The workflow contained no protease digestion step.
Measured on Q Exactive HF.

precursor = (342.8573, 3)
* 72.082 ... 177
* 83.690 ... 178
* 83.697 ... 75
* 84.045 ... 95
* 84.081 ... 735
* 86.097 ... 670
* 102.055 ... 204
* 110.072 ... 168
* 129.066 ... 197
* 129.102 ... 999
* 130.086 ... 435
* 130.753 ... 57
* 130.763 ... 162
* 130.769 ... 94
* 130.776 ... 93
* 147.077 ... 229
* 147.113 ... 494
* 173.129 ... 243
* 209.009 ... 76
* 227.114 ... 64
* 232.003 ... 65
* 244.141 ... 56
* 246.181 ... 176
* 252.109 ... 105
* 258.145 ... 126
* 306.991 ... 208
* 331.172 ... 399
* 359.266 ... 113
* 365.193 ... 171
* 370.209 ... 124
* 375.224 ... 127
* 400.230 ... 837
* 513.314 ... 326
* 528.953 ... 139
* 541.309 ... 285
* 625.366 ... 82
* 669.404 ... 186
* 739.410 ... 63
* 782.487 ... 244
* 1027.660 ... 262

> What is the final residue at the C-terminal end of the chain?
Lysine (K).

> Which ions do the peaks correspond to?
y1 +K = 147.113; y3 +VE = 375.224; y5 +HI = 625.366; y6 +N = 739.410; y6++ = 370.209; y1-H2O = 129.102; y1-NH3 = 130.086; y2-H2O = 258.145; a2 = 147.077; internal LNH = 365.193; immonium V = 72.082; immonium E-H2O = 84.045; immonium K-NH3 = 84.081; immonium L/I = 86.097; immonium E = 102.055; immonium H = 110.072

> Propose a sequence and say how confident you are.
SSLNHIVEK [very high, 99%]
Apparently also in the isolation window: SRSPLKIVK [z=3] - b2 = 244.141; y2 = 246.181; b3 = 331.172; y3 = 359.266; b5 = 541.309; b6 = 669.404; b7 = 782.487